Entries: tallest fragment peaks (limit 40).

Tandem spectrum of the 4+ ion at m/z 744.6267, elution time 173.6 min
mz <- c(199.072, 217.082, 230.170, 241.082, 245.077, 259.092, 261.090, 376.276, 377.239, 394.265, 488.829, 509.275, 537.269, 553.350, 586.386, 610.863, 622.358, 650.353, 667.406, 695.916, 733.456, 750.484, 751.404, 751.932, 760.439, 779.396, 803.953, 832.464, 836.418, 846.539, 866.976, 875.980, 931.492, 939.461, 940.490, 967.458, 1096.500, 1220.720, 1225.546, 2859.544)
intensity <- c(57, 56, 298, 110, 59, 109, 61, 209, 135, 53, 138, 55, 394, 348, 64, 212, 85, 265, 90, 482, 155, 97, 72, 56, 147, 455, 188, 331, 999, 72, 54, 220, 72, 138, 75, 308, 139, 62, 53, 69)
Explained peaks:
  199.072 int ES-H2O
  217.082 int ES
  230.170 tag ion
  241.082 int EE-H2O
  245.077 int DE
  259.092 int EE
  261.090 int ME
  376.276 y1
  377.239 b1
  488.829 y6(2+)
  509.275 a2
  537.269 b2
  553.350 y7(2+)
  586.386 y3-NH3
  610.863 y8(2+)
  622.358 a3
  650.353 b3
  667.406 y9(2+)
  695.916 y10(2+)
  733.456 y4-NH3
  750.484 y4
  751.404 a4
  760.439 y11(2+)
  779.396 b4
  803.953 y12(2+)
  832.464 y13(2+)
  836.418 b5
  846.539 y5-NH3
  866.976 y14-H2O(2+)
  875.980 y14(2+)
  931.492 y15-H2O(2+)
  939.461 a6
  967.458 b6
  1096.500 b7
  1220.720 y8
  1225.546 b8
Candidate: [TMT6plex]-FC[Carbamidomethyl]LEGMEESGSEGLDELIFARK[TMT6plex] 0.99
Elemental formula: C124[13C]8H209N29[15N]2O42S2 | Intensity explained: 96% | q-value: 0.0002 | Source protein: Cytosolic non-specific dipeptidase (CNDP2, Q96KP4) | Residues: 160-181 | Organism: Homo sapiens | Measured neutral mass: 2974.478 Da | Order not fixed by the main ion series: F19-R21

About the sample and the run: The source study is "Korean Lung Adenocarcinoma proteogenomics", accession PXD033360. Sample origin: Homo sapiens. Sample details: material: lung tissue; clinical group: never-smoker lung adenocarcinoma without EGFR or ALK alteration; extract: tryptic peptides, high-pH reversed-phase fraction, global proteome; fraction: 17. The peptides come from proteins digested with trypsin. Instrument: Q Exactive, HCD.